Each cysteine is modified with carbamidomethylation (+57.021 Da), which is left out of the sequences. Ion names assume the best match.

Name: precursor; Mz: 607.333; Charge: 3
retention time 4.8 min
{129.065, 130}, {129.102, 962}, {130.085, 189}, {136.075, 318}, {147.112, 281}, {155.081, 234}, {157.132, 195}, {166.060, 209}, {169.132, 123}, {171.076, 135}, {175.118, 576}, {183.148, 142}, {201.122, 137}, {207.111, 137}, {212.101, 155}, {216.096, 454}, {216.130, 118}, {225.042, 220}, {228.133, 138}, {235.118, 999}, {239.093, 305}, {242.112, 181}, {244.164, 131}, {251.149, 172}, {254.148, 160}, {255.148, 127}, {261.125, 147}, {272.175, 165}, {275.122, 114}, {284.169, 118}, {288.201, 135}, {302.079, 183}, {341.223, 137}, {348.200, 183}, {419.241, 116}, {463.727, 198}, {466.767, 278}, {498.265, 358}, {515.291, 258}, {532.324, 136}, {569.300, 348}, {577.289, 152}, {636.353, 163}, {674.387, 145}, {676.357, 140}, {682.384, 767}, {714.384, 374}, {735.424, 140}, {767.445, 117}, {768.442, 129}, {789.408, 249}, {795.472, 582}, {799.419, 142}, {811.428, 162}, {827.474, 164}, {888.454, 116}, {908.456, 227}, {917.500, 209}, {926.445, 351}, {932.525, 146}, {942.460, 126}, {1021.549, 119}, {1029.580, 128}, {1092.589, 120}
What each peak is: 175.118 = y_1, 216.130 = b_2, 288.201 = y_2, 636.353 = y_5-CH4SO, 676.357 = y_11++, 735.424 = y_6-CH4SO, 799.419 = y_6, 811.428 = b_8, 1021.549 = b_10
Suggested sequence: KSPGVIDNPLVM(+15.99)HQLR
Confidence: 0.70
Also possible: something else, probability 0.30
Precursor neutral mass: 1818.977 Da

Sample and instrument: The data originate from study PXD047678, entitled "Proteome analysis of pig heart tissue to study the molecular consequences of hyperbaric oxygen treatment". The sample was taken from Sus scrofa domesticus. Sample details: material: heart tissue (left ventricle); treatment: control (normobaric ventilation); extract: Triton X-100 soluble supernatant. Digestion: trypsin. The peptide ions were fragmented by HCD; the mass spectrometer was Q Exactive.